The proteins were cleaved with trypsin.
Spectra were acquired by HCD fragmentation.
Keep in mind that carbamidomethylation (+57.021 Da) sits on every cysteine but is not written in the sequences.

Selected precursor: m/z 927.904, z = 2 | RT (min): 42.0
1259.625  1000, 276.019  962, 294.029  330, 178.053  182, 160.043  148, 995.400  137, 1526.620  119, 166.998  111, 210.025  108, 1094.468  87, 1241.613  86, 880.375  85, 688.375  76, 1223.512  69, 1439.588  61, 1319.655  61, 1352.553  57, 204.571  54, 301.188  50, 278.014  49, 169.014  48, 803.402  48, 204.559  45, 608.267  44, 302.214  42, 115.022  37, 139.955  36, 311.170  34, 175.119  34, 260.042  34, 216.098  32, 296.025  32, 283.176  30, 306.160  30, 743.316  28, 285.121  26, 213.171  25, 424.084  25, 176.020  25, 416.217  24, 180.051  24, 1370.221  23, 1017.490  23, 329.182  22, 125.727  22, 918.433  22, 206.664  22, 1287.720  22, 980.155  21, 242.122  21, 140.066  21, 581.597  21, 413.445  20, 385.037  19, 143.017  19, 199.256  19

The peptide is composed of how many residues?
It contains 18 residues.

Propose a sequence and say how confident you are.
AGSISSEEVDGSQGNMMR
Estimated confidence: 99%

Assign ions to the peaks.
mz,ion
995.40,y9+
1526.62,y14+
1094.47,y10+
880.38,y8+
1223.51,y11+
1439.59,y13+
1352.55,y12+
301.19,a4+
608.27,y5+
311.17,b4-H2O+
175.12,y1+
216.10,b3+
306.16,y2+
743.32,b8-H2O+
416.22,b5+
329.18,b4+

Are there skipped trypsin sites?
Missed cleavages: none.

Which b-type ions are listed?
b3, b4 and b5.

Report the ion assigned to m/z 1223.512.
m/z 1223.512 is identified as y11+, representing the last 11 residues (EVDGSQGNMMR), charge 1+.